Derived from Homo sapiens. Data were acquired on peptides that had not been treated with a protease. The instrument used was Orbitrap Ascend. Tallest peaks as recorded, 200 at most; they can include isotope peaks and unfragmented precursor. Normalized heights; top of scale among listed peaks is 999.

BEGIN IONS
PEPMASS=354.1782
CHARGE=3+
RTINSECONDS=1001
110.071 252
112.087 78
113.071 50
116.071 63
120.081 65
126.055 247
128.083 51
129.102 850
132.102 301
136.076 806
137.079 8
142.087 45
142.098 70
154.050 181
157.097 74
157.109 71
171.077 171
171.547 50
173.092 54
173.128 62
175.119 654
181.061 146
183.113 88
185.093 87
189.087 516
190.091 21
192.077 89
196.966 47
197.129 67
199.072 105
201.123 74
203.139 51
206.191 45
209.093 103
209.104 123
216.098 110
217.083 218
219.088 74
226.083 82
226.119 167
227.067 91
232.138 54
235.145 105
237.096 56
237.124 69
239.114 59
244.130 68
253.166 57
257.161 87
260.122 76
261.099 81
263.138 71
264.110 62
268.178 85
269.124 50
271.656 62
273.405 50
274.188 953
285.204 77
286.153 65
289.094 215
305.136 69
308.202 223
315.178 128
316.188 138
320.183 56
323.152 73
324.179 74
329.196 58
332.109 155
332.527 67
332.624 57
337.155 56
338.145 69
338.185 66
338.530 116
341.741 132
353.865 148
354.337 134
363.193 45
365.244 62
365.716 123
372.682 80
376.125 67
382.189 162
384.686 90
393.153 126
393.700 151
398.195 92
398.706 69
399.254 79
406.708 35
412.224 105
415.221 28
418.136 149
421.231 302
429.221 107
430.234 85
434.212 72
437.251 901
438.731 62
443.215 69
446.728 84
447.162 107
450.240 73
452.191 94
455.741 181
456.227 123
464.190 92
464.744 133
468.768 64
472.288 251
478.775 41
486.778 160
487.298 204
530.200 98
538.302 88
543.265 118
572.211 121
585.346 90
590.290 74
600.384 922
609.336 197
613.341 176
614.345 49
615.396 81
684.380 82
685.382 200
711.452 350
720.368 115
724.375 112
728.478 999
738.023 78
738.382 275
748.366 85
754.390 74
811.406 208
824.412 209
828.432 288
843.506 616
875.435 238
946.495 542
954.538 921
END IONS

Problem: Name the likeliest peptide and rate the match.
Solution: {"NAHEATYVR": 0.99}

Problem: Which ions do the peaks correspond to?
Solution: 274.188 y2+ | 437.251 y3+ | 136.076 immonium Y | 175.119 y1+ | 738.382 y6+ | 110.071 immonium H | 875.435 y7+ | 609.336 y5+ | 464.744 y8-H2O++ | 720.368 y6-H2O+ | 429.221 y7-H2O++ | 452.191 b4+ | 538.302 y4+ | 257.161 y2-NH3+ | 112.087 immonium R-NH3 | 323.152 b3+ | 157.109 y1-H2O+ | 338.145 int(AHE) | 305.136 b3-H2O+ | 137.079 immonium Y iso1
Apparently also in the isolation window: SEDKKRPSL [z=3] - 132.102 y1+ | 217.083 b2+ | 316.188 y3+ | 332.109 b3+ | 472.288 y4+ | 600.384 y5+ | 728.478 y6+ | 843.506 y7+